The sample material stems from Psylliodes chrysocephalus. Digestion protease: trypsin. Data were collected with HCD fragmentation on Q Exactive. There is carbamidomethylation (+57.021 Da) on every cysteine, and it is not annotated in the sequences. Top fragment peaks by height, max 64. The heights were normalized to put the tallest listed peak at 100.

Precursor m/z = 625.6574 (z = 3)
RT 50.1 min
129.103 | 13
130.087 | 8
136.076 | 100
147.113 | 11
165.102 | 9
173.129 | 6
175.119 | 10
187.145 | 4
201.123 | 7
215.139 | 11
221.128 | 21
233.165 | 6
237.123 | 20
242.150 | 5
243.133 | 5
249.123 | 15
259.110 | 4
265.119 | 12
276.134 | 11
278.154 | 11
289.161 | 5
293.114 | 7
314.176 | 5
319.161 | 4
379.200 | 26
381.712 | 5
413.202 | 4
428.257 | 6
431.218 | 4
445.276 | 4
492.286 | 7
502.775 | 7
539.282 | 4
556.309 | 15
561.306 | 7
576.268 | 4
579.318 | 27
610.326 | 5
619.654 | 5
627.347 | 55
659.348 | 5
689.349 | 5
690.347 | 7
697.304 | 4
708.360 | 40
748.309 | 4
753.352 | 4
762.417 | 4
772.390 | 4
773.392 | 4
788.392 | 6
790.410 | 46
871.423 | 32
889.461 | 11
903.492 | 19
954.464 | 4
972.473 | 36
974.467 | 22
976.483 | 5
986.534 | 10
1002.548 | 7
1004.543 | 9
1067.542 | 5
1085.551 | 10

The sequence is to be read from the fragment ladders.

Neutral precursor mass: 1873.950 Da, from m/z 625.6574 at charge 3+.

Take water plus a proton (19.018) as the start and read the y series from the C-terminus:
y1 147.113: +128.095 = K
y2 278.154: +131.041 = M
y3 379.200: +101.046 = T
y4 492.286: +113.086 = L/I
y5 579.318: +87.032 = S
y6 708.360: +129.042 = E
y7 871.423: +163.063 = Y
y8 972.473: +101.050 = T
y9 1085.551: +113.078 = L/I
MH+ minus the last y ion: 789.41 = a gap of unknown composition

Stepping through the b ions from the N-terminus, beginning from a proton (1.007):
b ion 556.309: +555.302 = a gap of unknown composition
b ion 627.347: +71.038 = A
b ion 790.410: +163.063 = Y
b ion 903.492: +113.082 = L/I
b ion 1004.543: +101.051 = T

Putting the steps together: (555.302 Da)AYLTYESLTMK. This is not a full sequence. Mass does not tell L from I, so L stands for either.

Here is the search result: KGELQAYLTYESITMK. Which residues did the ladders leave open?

The gap of 555.302 is KGELQ, calculated 555.302.
The peptide's calculated mass is 1873.950 Da.

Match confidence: 99%
Explained peaks:
129.103: y1-H2O
130.087: y1-NH3
136.076: imm. Y
147.113: y1
173.129: int SI-CO
187.145: int LT-CO
201.123: int SI
215.139: int LT
237.123: int TY-CO
242.150: int LQ
243.133: int EL
265.119: int TY
278.154: y2
293.114: int YE
314.176: b6++
379.200: y3
492.286: y4
502.775: b9++
539.282: b5-NH3
556.309: b5
561.306: y5-H2O
579.318: y5
610.326: b6-NH3
619.654: p-H2O+++
627.347: b6
690.347: y6-H2O
708.360: y6
762.417: a7
790.410: b7
871.423: y7
903.492: b8
954.464: y8-H2O
972.473: y8
986.534: b9-H2O
1004.543: b9
1067.542: y9-H2O
1085.551: y9